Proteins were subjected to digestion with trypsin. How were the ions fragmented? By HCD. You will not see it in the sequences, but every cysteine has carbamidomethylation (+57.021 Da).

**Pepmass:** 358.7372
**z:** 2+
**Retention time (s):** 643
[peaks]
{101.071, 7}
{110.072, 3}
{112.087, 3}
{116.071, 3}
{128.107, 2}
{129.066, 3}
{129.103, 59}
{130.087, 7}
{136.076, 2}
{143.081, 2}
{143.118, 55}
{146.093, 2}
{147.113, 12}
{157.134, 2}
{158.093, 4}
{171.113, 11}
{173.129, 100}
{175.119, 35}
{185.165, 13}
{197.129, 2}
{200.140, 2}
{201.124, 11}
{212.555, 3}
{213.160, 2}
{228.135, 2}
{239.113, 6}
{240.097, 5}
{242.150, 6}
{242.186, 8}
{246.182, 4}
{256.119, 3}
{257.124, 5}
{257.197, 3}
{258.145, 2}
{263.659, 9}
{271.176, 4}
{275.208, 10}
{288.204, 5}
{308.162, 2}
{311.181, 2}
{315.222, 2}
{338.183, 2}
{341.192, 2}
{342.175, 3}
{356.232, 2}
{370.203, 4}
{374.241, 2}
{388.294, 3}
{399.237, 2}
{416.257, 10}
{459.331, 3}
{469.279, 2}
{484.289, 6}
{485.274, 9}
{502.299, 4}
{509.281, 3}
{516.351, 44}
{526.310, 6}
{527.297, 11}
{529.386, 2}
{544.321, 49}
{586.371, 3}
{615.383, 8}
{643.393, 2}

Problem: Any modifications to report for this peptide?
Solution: Nope.

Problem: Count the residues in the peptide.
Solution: 7 residues in total.

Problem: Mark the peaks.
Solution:
ion	m/z
y(1)-H2O	129.10
y(1)-NH3	130.09
y(1)	147.11
a(2)	173.13
b(2)	201.12
internal-LGA	242.15
y(2)-H2O	257.20
b(3)	258.15
y(2)	275.21
y(6)(2+)	315.22
y(3)	388.29
y(4)	459.33
y(5)	516.35

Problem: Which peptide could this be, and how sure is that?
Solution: SLGALKK (near certain)

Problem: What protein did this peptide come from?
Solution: Transducin beta-like protein 2 (TBL2, Q9Y4P3, Homo sapiens), residues 441 to 447; it is shared, with other genes numbering 1.

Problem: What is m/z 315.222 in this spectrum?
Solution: m/z 315.222 = y(6)(2+); the last 6 residues (LGALKK), charge 2+.

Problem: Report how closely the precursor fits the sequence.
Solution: theoretical_mz=358.7369; error=+0.9 ppm.

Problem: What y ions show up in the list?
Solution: y1, y2, y3, y4, y5 and y6.